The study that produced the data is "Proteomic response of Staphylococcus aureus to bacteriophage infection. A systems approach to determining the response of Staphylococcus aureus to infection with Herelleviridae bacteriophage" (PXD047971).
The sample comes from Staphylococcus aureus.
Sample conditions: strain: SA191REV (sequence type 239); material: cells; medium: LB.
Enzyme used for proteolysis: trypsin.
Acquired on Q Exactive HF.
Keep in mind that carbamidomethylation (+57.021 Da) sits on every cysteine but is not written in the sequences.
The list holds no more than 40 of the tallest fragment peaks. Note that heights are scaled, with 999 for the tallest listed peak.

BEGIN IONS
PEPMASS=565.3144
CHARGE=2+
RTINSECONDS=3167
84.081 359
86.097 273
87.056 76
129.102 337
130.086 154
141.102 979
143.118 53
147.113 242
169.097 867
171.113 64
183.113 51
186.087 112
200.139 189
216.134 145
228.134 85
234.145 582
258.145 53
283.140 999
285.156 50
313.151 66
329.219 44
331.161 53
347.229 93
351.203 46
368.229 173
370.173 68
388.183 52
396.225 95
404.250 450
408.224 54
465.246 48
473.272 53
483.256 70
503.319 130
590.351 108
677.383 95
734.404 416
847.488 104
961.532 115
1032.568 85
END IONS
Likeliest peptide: PANLGSSVGISK
Match confidence: high
PTMs: none; Monoisotopic mass: 1128.6139 Da; From protein: D-alanine--D-alanine ligase (ddl, P63891); Location: 178-189; Organism: Staphylococcus aureus
Peak labels: 283.140 (b3) | 141.102 (a2) | 169.097 (b2) | 234.145 (y2) | 404.250 (y4) | 734.404 (y8) | 84.081 (imm. K-17) | 129.102 (y1-18) | 86.097 (imm. L/I) | 147.113 (y1) | 200.139 (internal NL-28) | 368.229 (a4) | 130.086 (y1-17) | 216.134 (y2-18) | 503.319 (y5) | 961.532 (y10) | 186.087 (internal AN) | 590.351 (y6) | 847.488 (y9) | 396.225 (b4) | 677.383 (y7) | 347.229 (y3) | 228.134 (internal NL) | 1032.568 (y11) | 87.056 (imm. N) | 171.113 (internal LG) | 258.145 (internal LGS) | 331.161 (internal GSSV) | 143.118 (internal LG-28) | 285.156 (internal NLG) | 329.219 (y3-18)